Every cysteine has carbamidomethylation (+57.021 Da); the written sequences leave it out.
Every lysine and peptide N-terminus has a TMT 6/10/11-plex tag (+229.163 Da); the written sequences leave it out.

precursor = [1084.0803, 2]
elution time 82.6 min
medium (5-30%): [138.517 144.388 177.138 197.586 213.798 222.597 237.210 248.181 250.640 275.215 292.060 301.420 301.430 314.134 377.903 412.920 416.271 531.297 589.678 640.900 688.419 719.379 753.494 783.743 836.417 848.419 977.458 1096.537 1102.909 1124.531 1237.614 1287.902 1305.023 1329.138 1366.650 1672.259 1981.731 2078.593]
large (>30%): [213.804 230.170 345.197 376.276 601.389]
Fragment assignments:
230.170  intact tag
345.197  b_1
376.276  y_1
416.271  a_2
531.297  b_3
601.389  y_3
688.419  y_4
719.379  b_5
848.419  b_6
977.458  b_7
1096.537  a_8
1124.531  b_8
1237.614  b_9
1366.650  b_10
Candidate: DVSSTEEFLELSPQK - 99%
Mods: only the fixed ones
Chemical formula: C90[13C]8H157N19[15N]2O33
Explained intensity: 50%
Backbone bonds with an ion: 11 of 14
From protein: Gigaxonin (Gan, Q8CA72)
Protein's organism: Mus musculus
Order not fixed by the main ion series: V2-S3, S4-T5, P13-Q14

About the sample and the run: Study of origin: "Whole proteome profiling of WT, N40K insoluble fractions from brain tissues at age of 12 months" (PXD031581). Sample organism: Mus musculus. Recorded for this sample: run type: fraction series; material: hippocampus; time: 12 months of age; extract: RIPA-insoluble fraction (8 M urea, 2% SDS); tmt mix: wild type and N40K transgenic; fraction: 34. The proteins were cleaved with trypsin. Spectra were recorded on Q Exactive HF using HCD fragmentation.